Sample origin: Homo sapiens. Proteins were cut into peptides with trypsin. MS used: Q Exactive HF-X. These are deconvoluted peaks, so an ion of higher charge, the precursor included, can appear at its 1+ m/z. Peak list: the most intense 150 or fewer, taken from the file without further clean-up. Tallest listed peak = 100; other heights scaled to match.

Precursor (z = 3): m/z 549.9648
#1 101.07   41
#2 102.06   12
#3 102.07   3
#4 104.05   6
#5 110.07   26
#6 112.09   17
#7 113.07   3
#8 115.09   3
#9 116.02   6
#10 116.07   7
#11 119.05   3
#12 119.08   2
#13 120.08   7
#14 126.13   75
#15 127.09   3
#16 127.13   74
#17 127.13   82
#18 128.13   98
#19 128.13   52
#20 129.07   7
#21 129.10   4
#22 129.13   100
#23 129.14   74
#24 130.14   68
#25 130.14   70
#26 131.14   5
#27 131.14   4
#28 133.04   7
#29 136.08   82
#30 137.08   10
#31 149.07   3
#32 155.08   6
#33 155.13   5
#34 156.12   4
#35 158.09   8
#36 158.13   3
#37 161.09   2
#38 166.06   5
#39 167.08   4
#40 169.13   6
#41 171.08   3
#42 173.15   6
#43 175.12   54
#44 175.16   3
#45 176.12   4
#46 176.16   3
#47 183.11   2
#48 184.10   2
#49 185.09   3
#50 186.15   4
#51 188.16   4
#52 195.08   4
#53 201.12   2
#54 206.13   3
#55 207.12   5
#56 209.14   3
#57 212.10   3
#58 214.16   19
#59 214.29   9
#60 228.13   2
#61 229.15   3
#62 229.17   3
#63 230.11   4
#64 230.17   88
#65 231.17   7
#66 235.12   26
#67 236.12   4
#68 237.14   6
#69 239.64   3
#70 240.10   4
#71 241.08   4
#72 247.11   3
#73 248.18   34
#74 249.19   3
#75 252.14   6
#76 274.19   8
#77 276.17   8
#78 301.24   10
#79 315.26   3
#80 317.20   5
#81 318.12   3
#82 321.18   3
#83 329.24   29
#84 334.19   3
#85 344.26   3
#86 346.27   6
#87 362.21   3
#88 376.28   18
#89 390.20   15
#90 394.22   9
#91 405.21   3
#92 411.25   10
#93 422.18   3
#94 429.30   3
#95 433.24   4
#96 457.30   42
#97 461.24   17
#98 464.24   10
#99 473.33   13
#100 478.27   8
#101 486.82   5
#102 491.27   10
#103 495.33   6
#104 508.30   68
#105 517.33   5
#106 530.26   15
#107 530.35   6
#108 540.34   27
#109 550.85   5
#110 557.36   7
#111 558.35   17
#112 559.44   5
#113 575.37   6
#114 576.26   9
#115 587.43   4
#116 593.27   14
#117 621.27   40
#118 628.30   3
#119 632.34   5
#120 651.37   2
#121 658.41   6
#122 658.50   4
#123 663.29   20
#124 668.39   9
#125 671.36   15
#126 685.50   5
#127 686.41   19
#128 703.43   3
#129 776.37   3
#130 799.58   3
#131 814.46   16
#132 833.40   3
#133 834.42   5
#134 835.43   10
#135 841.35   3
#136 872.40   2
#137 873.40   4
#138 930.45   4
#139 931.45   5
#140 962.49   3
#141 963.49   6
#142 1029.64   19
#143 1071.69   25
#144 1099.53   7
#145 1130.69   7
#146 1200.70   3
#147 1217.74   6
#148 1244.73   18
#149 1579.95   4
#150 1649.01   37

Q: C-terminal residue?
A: Arginine, R.

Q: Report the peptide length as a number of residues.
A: It contains 11 residues.

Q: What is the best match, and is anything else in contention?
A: (tmt)-VQTQQYYPHVR
Certainty: 0.99

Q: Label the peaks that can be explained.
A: 175.12 is y1, 274.19 is y2, 411.25 is y3, 206.13 is y3^2+, 508.30 is y4, 671.36 is y5, 834.42 is y6, 962.49 is y7, 329.24 is b1, 457.30 is b2, 558.35 is b3, 686.41 is b4, 814.46 is b5, 158.09 is y1-NH3, 394.22 is y3-NH3, 491.27 is y4-NH3, 540.34 is b3-H2O, 668.39 is b4-H2O, 301.24 is a1, 429.30 is a2, 530.35 is a3, 658.41 is a4, 334.19 is internal PHV, 101.07 is imm. Q, 110.07 is imm. H, 112.09 is imm. R-NH3, 136.08 is imm. Y, 230.17 is tag ion, 126.13 is reporter ion, 127.13 is reporter ion, 127.13 is reporter ion, 128.13 is reporter ion, 128.13 is reporter ion, 129.13 is reporter ion, 129.14 is reporter ion, 130.14 is reporter ion, 130.14 is reporter ion, 131.14 is reporter ion, 131.14 is reporter ion, 102.07 is imm. Q isotope, 137.08 is imm. Y isotope, 176.12 is y1 isotope, 231.17 is tag ion isotope

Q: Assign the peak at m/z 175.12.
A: The signal at m/z 175.12 is annotated y1: the last residue (R), charge 1+.

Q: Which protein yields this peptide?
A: Isoform 7 of Protein transport protein Sec31A (SEC31A, O94979-7), residues 559 to 569.